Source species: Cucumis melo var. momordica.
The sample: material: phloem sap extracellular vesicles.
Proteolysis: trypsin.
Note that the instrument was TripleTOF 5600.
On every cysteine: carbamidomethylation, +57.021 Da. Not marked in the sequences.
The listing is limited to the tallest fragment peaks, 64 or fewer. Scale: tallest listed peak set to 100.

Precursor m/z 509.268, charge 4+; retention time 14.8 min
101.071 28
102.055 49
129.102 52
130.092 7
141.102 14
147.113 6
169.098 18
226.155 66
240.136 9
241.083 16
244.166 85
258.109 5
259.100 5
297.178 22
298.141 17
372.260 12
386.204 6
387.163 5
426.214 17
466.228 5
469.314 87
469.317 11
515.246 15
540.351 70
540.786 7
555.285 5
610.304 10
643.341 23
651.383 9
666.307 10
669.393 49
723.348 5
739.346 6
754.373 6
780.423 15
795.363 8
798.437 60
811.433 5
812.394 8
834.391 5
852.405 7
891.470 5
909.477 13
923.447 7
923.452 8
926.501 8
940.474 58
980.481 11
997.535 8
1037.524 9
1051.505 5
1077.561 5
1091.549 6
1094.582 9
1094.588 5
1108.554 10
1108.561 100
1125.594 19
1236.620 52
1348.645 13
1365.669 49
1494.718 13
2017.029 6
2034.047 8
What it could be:
1. KQEEKPAEPAQEEAPKPK [near certain, 99%]
Modifications: none
Formula: C88H144N24O31
Calculated monoisotopic mass: 2033.0429 Da
Measured neutral mass: 2033.043 Da
What each peak is:
101.071 28 Imm-Q
102.055 49 Imm-E
129.102 52 y1-H2O
130.092 7 unknown
141.102 14 internal PA-CO
147.113 6 y1
169.098 18 internal PA
226.155 66 y2-H2O
240.136 9 b2-NH3
241.083 16 unknown
244.166 85 y2
258.109 5 internal QE
259.100 5 unknown
297.178 22 unknown
298.141 17 internal PAE
372.260 12 y3
386.204 6 b3
387.163 5 unknown
426.214 17 unknown
466.228 5 internal PAEPA
469.314 87 y4
469.317 11 unknown
515.246 15 b4
540.351 70 y5
540.786 7 unknown
555.285 5 unknown
610.304 10 b11-NH3++
643.341 23 b5
651.383 9 y6-H2O
666.307 10 unknown
669.393 49 y6
723.348 5 unknown
739.346 6 b13-NH3++
754.373 6 unknown
780.423 15 y7-H2O
795.363 8 unknown
798.437 60 y7
811.433 5 b7
812.394 8 unknown
834.391 5 unknown
852.405 7 unknown
891.470 5 unknown
909.477 13 y8-NH3
923.447 7 b8-NH3
923.452 8 unknown
926.501 8 y8
940.474 58 b8
980.481 11 unknown
997.535 8 y9
1037.524 9 b9
1051.505 5 unknown
1077.561 5 y10-NH3
1091.549 6 b10-NH3
1094.582 9 y10
1094.588 5 unknown
1108.554 10 unknown
1108.561 100 b10
1125.594 19 unknown
1236.620 52 b11
1348.645 13 b12-NH3
1365.669 49 b12
1494.718 13 b13
2017.029 6 unknown
2034.047 8 precursor